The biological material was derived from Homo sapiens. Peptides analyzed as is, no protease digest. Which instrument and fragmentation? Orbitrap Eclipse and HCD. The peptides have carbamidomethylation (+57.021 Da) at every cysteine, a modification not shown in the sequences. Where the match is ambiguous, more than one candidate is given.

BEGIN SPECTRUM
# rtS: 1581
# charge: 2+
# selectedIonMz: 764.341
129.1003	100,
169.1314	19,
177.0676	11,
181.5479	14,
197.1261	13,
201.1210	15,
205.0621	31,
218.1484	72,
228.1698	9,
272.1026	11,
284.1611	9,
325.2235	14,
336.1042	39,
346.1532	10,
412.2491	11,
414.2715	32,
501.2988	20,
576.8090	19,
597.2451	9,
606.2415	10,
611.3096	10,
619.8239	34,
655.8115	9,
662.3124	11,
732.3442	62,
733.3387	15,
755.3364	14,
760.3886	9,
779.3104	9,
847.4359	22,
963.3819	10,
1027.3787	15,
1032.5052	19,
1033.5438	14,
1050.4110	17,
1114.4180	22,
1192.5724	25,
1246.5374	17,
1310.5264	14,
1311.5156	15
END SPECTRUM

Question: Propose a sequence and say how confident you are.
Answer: M[Oxidation]GMCGKSCVSPVKA
P(correct): 98%

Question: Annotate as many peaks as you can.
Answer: internal-PV-CO = 169.1314, a(2) = 177.0676, internal-PV = 197.1261, y(2)-NH3 = 201.1210, b(2) = 205.0621, y(2) = 218.1484, internal-VK = 228.1698, b(3)-CH4SO = 272.1026, internal-VSP = 284.1611, internal-PVK = 325.2235, b(3) = 336.1042, internal-CGK = 346.1532, y(4) = 414.2715, y(5) = 501.2988, b(11)++ = 606.2415, y(12)++ = 662.3124, prec-CH4SO++ = 732.3442, prec-H2O++ = 755.3364, y(7) = 760.3886, y(8) = 847.4359, b(9)-CH4SO = 963.3819, b(9) = 1027.3787, b(10)-CH4SO = 1050.4110, b(10) = 1114.4180, y(11) = 1192.5724, b(12)-CH4SO = 1246.5374, b(12) = 1310.5264